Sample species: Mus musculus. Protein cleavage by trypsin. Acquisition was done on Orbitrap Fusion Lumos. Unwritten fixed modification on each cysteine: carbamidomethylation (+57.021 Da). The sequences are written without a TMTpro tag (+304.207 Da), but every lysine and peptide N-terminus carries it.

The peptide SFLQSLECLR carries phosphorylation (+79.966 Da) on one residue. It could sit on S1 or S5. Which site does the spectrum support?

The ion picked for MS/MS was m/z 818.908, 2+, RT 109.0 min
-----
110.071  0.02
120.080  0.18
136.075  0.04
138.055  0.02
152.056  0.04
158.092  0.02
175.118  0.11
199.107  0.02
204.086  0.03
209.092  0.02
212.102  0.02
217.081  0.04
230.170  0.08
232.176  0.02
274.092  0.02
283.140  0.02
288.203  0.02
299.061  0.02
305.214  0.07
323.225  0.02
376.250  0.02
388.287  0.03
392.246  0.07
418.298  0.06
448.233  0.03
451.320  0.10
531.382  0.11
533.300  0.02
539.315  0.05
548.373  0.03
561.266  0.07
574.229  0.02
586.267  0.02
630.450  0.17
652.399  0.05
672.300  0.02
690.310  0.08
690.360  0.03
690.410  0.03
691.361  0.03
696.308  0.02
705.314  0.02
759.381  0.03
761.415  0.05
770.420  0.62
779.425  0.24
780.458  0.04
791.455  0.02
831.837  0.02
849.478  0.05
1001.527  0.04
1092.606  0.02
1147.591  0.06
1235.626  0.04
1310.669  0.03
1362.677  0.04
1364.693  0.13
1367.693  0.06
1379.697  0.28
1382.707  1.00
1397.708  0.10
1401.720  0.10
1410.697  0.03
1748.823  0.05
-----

Evidence: b1 at 392.246, b2 at 539.315 and b3 at 652.399. Fits S5. Does not fit S1. The modification is located at S5, i.e. SFLQS(ph)LECLR.

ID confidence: 99%
Annotated peaks: 175.118 y1; 288.203 y2; 448.233 y3; 690.360 y5; 392.246 b1; 539.315 b2; 652.399 b3; 780.458 b4; 158.092 y1-NH3; 759.381 y6-H3PO4; 1147.591 y9-H3PO4; 849.478 b5-H3PO4; 120.080 F immonium; 305.214 whole tag